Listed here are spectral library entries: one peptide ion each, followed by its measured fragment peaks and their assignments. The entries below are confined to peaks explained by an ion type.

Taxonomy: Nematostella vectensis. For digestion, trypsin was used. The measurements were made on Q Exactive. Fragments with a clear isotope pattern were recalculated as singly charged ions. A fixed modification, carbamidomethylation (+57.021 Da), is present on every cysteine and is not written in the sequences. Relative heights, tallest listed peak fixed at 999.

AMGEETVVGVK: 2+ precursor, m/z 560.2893
BEGIN PEAKS
1) [84.045,25] [Imm-E-H2O]
2) [84.081,77] [Imm-K-NH3]
3) [102.056,47] [Imm-E]
4) [104.053,147] [Imm-M]
5) [129.102,193] [y1-H2O]
6) [130.086,65] [y1-NH3]
7) [147.113,136] [y1]
8) [157.097,28] [int VG]
9) [159.077,31] [int GE-CO]
10) [173.129,13] [int TV-CO]
11) [175.090,999] [a2]
12) [183.113,12] [int TV-H2O]
13) [187.071,116] [int GE]
14) [189.070,21] [int MG]
15) [201.124,20] [int TV]
16) [203.085,277] [b2]
17) [260.106,61] [b3]
18) [303.202,205] [y3]
19) [318.111,20] [int MGE]
20) [402.270,118] [y4]
21) [501.335,15] [y5]
22) [524.769,31] [y10++]
23) [602.386,120] [y6]
24) [731.427,219] [y7]
25) [860.474,30] [y8]
26) [917.493,934] [y9]
END PEAKS
Reliability: confident, 99%

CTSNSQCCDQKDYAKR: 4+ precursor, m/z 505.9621
BEGIN PEAKS
1) [175.119,140] [y1]
2) [262.085,138] [b2]
3) [269.158,130] [y4++]
4) [303.216,132] [y2]
5) [448.538,143] [y10+++]
6) [537.315,148] [y4]
7) [592.277,266] [y9++]
8) [652.340,209] [y5]
9) [779.840,157] [y12++]
10) [1343.584,999] [y10]
11) [1454.610,386] [y11-NH3]
END PEAKS
Reliability: confident, 99%

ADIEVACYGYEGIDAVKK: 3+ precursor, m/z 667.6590
BEGIN PEAKS
1) [147.113,413] [y1]
2) [159.077,194] [a2]
3) [187.072,256] [b2]
4) [272.160,705] [a3]
5) [275.209,211] [y2]
6) [300.156,288] [b3]
7) [429.196,196] [b4]
8) [730.448,505] [y7]
9) [859.487,290] [y8]
10) [1022.547,262] [y9]
11) [1079.573,999] [y10]
12) [1242.640,939] [y11]
13) [1402.668,895] [y12]
14) [1473.700,991] [y13]
15) [1572.771,843] [y14]
16) [1701.806,582] [y15]
END PEAKS
Reliability: confident, 99%

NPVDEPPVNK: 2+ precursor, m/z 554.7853
BEGIN PEAKS
1) [84.081,416] [Imm-K-NH3]
2) [87.056,82] [a1]
3) [88.040,269] [Imm-D]
4) [102.055,261] [Imm-E]
5) [129.102,754] [y1-H2O]
6) [130.087,185] [y1-NH3]
7) [147.113,298] [y1]
8) [184.107,316] [a2]
9) [195.076,180] [b2-NH3]
10) [212.103,501] [b2]
11) [261.155,418] [y2]
12) [283.177,187] [a3]
13) [293.160,158] [b3-H2O]
14) [294.144,448] [b3-NH3]
15) [311.171,904] [b3]
16) [441.198,176] [int PVDE]
17) [457.277,264] [y4]
18) [545.781,64] [p-H2O++]
19) [665.357,180] [y6-H2O]
20) [683.381,148] [y6]
21) [798.404,999] [y7]
22) [897.466,251] [y8]
23) [994.522,715] [y9]
END PEAKS
Reliability: confident, 99%